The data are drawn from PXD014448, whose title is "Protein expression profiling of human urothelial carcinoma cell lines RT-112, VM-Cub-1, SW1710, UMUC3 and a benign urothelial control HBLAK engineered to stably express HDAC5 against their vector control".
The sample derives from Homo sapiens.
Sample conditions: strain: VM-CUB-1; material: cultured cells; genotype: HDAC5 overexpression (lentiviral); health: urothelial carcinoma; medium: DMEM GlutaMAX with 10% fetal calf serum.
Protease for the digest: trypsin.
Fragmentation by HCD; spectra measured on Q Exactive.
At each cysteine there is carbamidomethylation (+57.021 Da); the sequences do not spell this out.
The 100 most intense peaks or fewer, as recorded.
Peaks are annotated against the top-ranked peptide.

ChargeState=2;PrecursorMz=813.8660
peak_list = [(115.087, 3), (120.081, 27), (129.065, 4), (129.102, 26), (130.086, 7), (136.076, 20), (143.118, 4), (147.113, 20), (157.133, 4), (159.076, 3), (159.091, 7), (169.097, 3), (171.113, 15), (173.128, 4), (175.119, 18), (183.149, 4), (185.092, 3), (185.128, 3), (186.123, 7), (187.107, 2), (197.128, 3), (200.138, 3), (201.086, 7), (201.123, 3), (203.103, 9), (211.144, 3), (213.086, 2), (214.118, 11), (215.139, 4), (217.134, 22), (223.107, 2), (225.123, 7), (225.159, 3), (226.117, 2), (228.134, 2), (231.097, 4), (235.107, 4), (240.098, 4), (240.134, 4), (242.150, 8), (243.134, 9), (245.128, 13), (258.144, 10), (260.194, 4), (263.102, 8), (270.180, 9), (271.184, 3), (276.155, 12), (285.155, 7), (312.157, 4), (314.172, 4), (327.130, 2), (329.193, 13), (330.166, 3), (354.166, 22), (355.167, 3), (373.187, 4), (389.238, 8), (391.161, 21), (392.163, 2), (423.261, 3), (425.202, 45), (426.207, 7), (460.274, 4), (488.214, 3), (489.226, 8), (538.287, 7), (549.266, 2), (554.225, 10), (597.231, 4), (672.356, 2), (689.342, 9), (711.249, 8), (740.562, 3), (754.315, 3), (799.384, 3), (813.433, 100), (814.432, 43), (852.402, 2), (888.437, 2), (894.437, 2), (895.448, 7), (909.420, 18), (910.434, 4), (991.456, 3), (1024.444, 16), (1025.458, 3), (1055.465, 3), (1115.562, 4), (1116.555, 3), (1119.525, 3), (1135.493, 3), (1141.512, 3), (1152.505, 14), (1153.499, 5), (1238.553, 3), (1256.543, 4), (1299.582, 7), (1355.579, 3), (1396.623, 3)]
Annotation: 120.081 immonium F | 136.076 immonium Y | 175.119 y1 | 203.103 a2 | 213.086 b2-H2O | 231.097 b2 | 329.193 y3 | 373.187 int(PFQ) | 391.161 int(FQD) | 392.163 int(FQD) M+1 | 488.214 int(PFQD) | 489.226 y4 | 689.342 y6 | 852.402 y7 | 909.420 y8 | 1024.444 y9 | 1135.493 y10-NH3 | 1152.505 y10 | 1153.499 y10 M+1 | 1299.582 y11 | 1396.623 y12
Best candidate: TEPFQDGYSLCPGR
Estimated probability: 99%
Other candidates: none in contention
Chemical formula: C70H103N19O24S
Calculated monoisotopic mass: 1625.7144 Da
Mass error: +1.9 ppm
Backbone bonds with an ion: 10 of 13
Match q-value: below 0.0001
Taxon: Homo sapiens